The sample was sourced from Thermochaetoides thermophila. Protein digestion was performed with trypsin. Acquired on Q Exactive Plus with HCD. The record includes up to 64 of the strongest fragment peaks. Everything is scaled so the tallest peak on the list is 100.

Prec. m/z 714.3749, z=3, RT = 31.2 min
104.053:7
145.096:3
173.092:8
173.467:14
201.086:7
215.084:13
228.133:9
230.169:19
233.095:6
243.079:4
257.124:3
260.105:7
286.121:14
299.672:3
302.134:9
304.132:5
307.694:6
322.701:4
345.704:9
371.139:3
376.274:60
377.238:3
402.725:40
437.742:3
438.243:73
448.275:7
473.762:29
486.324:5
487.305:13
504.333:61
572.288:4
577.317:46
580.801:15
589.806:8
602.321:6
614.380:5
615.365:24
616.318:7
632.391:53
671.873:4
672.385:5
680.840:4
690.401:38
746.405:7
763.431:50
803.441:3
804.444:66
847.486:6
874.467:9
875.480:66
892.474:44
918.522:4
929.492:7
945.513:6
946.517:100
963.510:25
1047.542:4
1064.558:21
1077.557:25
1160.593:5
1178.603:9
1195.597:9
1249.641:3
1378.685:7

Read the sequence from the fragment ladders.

In neutral form, the 3+ precursor at m/z 714.3749 has a mass of 2140.103 Da.

y series from the C-terminal end, starting value H2O + H+ (19.018):
y1 376.274: +357.256 = K(+229.16)
y2 504.333: +128.059 = Q
y3 632.391: +128.058 = Q
y4 763.431: +131.040 = M
y5 892.474: +129.043 = E
y6 963.510: +71.036 = A
y7 1064.558: +101.048 = T
y8 1195.597: +131.039 = M
From the final y ion to the full peptide (MH+): 945.51 = an unassigned stretch

b ladder, starting at 1.007 for a proton, read from the N-terminus:
b1 377.238: +376.231 = F with the terminal +229.16
b2 448.275: +71.037 = A
b3 577.317: +129.042 = E
b4 690.401: +113.084 = L/I
b5 804.444: +114.043 = N
b6 875.480: +71.036 = A
b7 946.517: +71.037 = A
b8 1077.557: +131.040 = M
b9 1178.603: +101.046 = T
b10 1249.641: +71.038 = A
b11 1378.685: +129.044 = E

The peptide matched here is (tmt)-FAELNAAMTAEMQQK(tmt); its mass is calculated as 2140.106 Da. The ladders do not distinguish L from I.

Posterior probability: 99%
Peak labels:
  376.274 y1
  504.333 y2
  632.391 y3
  763.431 y4
  892.474 y5
  963.510 y6
  1064.558 y7
  1195.597 y8
  377.238 b1
  448.275 b2
  577.317 b3
  690.401 b4
  804.444 b5
  875.480 b6
  946.517 b7
  1077.557 b8
  1178.603 b9
  1249.641 b10
  1378.685 b11
  486.324 y2-H2O
  487.305 y2-NH3
  614.380 y3-H2O
  615.365 y3-NH3
  746.405 y4-NH3
  874.467 y5-H2O
  672.385 b4-H2O
  929.492 b7-NH3
  1160.593 b9-H2O
  847.486 a6
  918.522 a7
  145.096 TA-CO internal
  173.092 TA internal
  201.086 AE internal
  215.084 MT-H2O internal
  228.133 LN internal
  233.095 MT internal
  257.124 QQ internal
  260.105 MQ internal
  286.121 AMT-H2O internal
  302.134 TAE internal
  304.132 AMT internal
  104.053 Imm-M
  230.169 tag ion